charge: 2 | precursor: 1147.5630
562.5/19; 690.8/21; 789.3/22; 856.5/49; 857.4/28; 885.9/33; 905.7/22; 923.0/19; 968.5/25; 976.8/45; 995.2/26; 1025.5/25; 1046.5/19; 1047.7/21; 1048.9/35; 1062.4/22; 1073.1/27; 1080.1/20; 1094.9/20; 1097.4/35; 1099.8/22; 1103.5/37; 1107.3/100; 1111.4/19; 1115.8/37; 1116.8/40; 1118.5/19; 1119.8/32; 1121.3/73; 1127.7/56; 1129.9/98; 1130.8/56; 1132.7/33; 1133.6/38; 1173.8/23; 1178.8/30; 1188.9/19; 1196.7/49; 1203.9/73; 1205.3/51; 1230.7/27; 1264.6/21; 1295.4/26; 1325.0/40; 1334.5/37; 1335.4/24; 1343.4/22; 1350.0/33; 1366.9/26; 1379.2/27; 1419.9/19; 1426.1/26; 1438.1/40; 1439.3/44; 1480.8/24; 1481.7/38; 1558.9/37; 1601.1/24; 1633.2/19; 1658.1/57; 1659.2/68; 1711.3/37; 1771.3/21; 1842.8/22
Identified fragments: 905.7 [y9]; 976.8 [y10]; 1203.9 [y12]; 1366.9 [y13]; 1438.1 [y14]; 1601.1 [y15]; 1658.1 [y16]; 1771.3 [y17]; 995.2 [y19^2+]; 1419.9 [y14-18]; 1439.3 [y14 13C]; 1659.2 [y16 13C]
Candidate: M(ox)GTM(ox)ALGYAYNIAGFLLAAGEK
Posterior probability: 90%
Mods: oxidation on M1 and oxidation on M4; Chemical formula: C103H160N24O31S2; Theoretical neutral mass: 2293.1123 Da; Explained intensity: 21%; Measured neutral mass: 2293.111 Da

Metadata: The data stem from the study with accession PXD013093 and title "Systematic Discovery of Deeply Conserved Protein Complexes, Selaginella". Sample species: Selaginella moellendorffii. Native extract in Tris/NaCl/NP40 buffer; SEC or triple-column ion exchange (PolyWax, PolyWax, PolyCAT) HPLC fractionation; SP3 or ultrafiltration buffer exchange, reduction/alkylation, trypsin digest, C18 desalting; 75 min data-dependent LC-MS/MS on Orbitrap Fusion/Lumos. Conditions of this sample: run type: fraction series; material: green tissue; extract: native protein extract, size exclusion chromatography; fraction: SEC fraction 12. Protease used: trypsin. The experiment used Orbitrap Fusion Lumos as its mass spectrometer. Fragment masses are of low resolution, good to about 0.5 m/z.